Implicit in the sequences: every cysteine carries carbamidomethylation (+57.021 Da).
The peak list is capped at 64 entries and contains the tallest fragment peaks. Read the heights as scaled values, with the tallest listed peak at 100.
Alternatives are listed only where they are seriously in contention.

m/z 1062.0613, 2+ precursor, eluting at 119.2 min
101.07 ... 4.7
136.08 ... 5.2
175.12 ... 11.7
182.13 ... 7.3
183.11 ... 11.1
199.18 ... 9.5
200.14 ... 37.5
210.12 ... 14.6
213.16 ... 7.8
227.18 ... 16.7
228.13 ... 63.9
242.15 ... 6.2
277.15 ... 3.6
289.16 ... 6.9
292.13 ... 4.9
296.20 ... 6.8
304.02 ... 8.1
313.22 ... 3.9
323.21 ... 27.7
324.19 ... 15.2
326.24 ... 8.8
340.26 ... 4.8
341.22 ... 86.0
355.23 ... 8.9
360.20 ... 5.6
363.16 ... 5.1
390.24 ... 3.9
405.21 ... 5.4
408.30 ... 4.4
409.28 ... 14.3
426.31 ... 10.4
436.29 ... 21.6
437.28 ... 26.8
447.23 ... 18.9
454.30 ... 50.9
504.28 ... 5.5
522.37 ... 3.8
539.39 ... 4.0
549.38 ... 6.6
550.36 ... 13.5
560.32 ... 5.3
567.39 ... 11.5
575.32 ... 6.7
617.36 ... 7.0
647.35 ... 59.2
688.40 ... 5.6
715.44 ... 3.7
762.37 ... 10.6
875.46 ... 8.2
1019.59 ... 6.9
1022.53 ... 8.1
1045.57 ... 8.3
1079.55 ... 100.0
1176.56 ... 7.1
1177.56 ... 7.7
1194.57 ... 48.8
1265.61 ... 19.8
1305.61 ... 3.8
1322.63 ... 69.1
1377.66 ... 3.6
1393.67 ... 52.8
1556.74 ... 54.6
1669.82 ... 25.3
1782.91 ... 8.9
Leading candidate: QVIIIYAGAN(+0.98)GFLDSISANR, probability 0.99
Elemental formula: C95H151N25O30; Precursor mass error: +1.0 ppm; Explained intensity: 89%; Bond coverage: 17 of 19; Order taken from the database: Q1-V2, S15-I16
Peaks accounted for:
mz,ion
175.12,y1
289.16,y2
360.20,y3
447.23,y4
647.35,y6
762.37,y7
875.46,y8
1022.53,y9
1079.55,y10
1194.57,y11
1265.61,y12
1322.63,y13
1393.67,y14
1556.74,y15
1669.82,y16
1782.91,y17
228.13,b2
341.22,b3
454.30,b4
567.39,b5
1176.56,y11-H2O
1305.61,y13-NH3
210.12,b2-H2O
323.21,b3-H2O
324.19,b3-NH3
436.29,b4-H2O
437.28,b4-NH3
549.38,b5-H2O
550.36,b5-NH3
101.07,a1
200.14,a2
313.22,a3
426.31,a4
539.39,a5
199.18,internal-II-CO
213.16,internal-VI
227.18,internal-II
277.15,internal-IY
292.13,internal-YAG
326.24,internal-VII
340.26,internal-III
363.16,internal-YAGA
390.24,internal-IIY
405.21,internal-IYAG
136.08,imm. Y
1177.56,y11-H2O M+1

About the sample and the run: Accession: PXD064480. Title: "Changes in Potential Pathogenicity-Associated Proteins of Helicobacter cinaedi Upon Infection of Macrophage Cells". Taxon: Helicobacter cinaedi CCUG 18818 = ATCC BAA-847. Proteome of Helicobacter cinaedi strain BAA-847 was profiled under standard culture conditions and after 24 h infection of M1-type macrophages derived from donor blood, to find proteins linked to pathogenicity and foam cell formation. Sample details: strain: ATCC BAA-847. The enzyme used for digestion was trypsin. Instrument = Q Exactive HF.